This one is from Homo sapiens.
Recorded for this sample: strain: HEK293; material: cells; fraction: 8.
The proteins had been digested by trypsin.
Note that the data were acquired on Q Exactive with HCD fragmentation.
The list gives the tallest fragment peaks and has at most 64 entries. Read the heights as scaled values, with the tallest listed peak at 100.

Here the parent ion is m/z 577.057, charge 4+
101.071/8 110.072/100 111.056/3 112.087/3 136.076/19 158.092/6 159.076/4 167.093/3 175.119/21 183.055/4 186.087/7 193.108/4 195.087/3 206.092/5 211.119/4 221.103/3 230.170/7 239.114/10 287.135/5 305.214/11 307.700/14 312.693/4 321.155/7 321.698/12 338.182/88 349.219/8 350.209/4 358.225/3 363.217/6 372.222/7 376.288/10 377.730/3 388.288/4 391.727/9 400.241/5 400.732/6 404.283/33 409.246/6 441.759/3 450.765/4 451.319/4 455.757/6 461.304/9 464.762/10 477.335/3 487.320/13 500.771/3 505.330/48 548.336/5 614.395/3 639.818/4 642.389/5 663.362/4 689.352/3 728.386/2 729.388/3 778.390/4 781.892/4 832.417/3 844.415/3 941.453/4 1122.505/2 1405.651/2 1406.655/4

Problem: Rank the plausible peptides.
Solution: {"[+304.2071]-VTHTGQVYDDK[+304.2071]DYR": "very strong, 99%"}

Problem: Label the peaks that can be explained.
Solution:
101.071	Imm-Q
110.072	Imm-H
112.087	Imm-R-NH3
136.076	Imm-Y
158.092	y1-NH3
159.076	int(TG)
175.119	y1
186.087	int(GQ)
211.119	int(TH-CO)
221.103	int(TH-H2O)
239.114	int(TH)
287.135	int(TGQ)
305.214	whole tag
312.693	b3-H2O^2+
321.155	y2-NH3
321.698	b3^2+
338.182	y2
363.217	b4-H2O^2+
372.222	b4^2+
376.288	a1
391.727	b5-H2O^2+
400.732	b5^2+
404.283	b1
455.757	b6-H2O^2+
464.762	b6^2+
477.335	a2
487.320	b2-H2O
500.771	y5^2+
505.330	b2
548.336	int(DK[+304.2071])
614.395	a3
639.818	y7^2+
642.389	b3
663.362	int(DDK[+304.2071])
689.352	y8^2+
778.390	int(DDK[+304.2071]D)
781.892	y10^2+
832.417	y11^2+

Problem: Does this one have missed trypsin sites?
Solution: The sequence shows 1: after K11.

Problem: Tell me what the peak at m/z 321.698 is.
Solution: m/z 321.698 is identified as b3^2+, representing the first 3 residues (VTH), charge 2+.